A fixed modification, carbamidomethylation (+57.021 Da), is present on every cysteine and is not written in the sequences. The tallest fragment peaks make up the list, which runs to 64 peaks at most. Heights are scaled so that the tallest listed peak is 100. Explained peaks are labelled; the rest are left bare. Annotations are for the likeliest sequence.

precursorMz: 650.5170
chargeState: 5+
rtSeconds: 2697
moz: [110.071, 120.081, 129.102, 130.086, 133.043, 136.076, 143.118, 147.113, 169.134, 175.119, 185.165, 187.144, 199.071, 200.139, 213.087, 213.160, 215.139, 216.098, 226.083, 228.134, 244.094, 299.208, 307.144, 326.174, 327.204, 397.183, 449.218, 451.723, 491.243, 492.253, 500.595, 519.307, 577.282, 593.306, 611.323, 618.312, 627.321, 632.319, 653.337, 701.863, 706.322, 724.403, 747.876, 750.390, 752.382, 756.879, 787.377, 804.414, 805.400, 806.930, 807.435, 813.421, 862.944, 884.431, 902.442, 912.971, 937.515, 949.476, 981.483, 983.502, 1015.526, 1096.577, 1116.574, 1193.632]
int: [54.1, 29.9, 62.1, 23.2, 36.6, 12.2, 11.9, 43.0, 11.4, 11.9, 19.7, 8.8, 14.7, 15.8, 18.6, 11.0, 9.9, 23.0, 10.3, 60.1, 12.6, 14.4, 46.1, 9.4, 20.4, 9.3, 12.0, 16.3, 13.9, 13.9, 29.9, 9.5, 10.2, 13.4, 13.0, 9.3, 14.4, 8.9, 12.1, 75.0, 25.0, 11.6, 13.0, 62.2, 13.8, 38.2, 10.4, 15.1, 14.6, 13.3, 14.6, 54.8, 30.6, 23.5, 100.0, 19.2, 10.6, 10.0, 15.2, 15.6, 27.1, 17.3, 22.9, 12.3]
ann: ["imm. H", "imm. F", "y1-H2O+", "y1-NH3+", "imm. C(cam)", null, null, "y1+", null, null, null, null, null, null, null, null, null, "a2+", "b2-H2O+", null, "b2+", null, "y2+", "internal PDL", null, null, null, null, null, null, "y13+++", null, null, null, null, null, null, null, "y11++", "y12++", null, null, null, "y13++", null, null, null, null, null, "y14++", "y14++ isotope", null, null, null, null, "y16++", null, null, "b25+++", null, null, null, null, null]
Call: NECFLHHKDDKPDLPPFARPEADVLCK
How sure: fairly confident
Other contenders: none close
PTMs: only the fixed ones | Theoretical neutral mass: 3247.5543 Da | Error: -1.7 ppm | Matched intensity: 41% | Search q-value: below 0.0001 | Neutral mass: 3247.549 Da
Probably mixed in: GGIVLTGTHTLPVEQGNMK, 3+, precursor 651.35. Ions: b3+ 228.13, b4+ 327.20, y4+ 449.22, y5+ 577.28, y6+ 706.32, y8+ 902.44, b10+ 937.52, y9+ 1015.53, y10+ 1116.57

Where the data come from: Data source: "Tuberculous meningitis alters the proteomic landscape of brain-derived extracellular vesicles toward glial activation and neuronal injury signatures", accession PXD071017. This one is from Oryctolagus cuniculus. Brain tissue EVs isolated by differential centrifugation and size exclusion chromatography; SDS solubilization, trypsin/LysC digestion, C18 desalting; nanoLC-MS/MS on Orbitrap Exploris 240, 110 min gradient, label-free. The protein sample was treated with trypsin for digestion. Spectra were acquired on Orbitrap Exploris 240.